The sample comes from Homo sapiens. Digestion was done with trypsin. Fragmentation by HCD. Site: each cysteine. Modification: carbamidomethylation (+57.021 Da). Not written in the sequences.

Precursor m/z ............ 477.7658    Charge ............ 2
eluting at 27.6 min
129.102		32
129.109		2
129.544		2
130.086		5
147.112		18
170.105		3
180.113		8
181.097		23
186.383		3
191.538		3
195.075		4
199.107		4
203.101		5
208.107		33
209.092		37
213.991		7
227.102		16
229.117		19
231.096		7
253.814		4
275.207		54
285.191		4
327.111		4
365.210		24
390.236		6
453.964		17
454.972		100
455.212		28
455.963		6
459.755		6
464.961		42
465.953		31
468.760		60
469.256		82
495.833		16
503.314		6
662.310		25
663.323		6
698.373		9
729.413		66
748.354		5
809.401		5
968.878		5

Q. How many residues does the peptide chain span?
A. Residues: 8.

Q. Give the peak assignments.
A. 147.112 is y1, 275.207 is y2, 390.236 is y3, 503.314 is y4, 729.413 is y6, 365.210 is y6++, 129.102 is y1-H2O, 130.086 is y1-NH3, 208.107 is b2-H2O, 209.092 is b2-NH3, 662.310 is b6-H2O, 468.760 is p-H2O++, 469.256 is p-NH3++, 199.107 is internal PE-CO, 227.102 is internal PE, 229.117 is internal ID, 455.212 is internal PEID

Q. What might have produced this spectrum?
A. QPPEIDKK
Confidence: very high, 99%
Not ruled out: nothing close

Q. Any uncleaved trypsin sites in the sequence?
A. Missed sites: 1, after K7.

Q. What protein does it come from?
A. Protein LYRIC (MTDH, Q86UE4), residues 151 to 158.

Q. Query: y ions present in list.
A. y1, y2, y3, y4 and y6.

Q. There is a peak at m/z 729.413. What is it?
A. The signal at m/z 729.413 is annotated y6: the last 6 residues (PEIDKK), charge 1+.